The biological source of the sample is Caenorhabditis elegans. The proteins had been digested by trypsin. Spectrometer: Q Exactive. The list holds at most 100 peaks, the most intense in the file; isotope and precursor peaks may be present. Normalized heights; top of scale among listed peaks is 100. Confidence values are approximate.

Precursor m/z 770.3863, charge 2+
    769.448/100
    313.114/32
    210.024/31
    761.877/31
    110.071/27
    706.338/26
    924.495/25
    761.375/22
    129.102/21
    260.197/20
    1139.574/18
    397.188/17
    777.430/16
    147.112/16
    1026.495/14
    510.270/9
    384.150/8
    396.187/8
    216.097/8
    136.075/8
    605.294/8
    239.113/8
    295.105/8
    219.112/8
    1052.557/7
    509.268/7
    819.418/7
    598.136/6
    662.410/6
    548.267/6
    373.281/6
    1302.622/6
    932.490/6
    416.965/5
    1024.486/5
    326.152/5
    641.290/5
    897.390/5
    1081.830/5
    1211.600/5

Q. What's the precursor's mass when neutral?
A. The value is 1538.758 Da, the product of (m/z − 1.00728) and 2.

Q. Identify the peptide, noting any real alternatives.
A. QSNASQFDTSTILK
Conf.: near certain, 99%

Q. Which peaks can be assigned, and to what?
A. b3-NH3+ 313.114, prec-NH3++ 761.877, y8+ 924.495, prec-H2O++ 761.375, y1-H2O+ 129.102, y2+ 260.197, y7+ 777.430, y1+ 147.112, b4-NH3+ 384.150, b2+ 216.097, y9+ 1052.557, y6+ 662.410, y3+ 373.281

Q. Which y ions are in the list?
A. y1, y2, y3, y6, y7, y8 and y9.

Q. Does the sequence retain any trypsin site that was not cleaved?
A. Zero.

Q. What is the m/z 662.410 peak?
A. Assignment for m/z 662.410: y6+, i.e. the last 6 residues (TSTILK), charge 1+.

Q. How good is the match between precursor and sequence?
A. The calculated m/z is 770.3861, so the error is +0.3 ppm.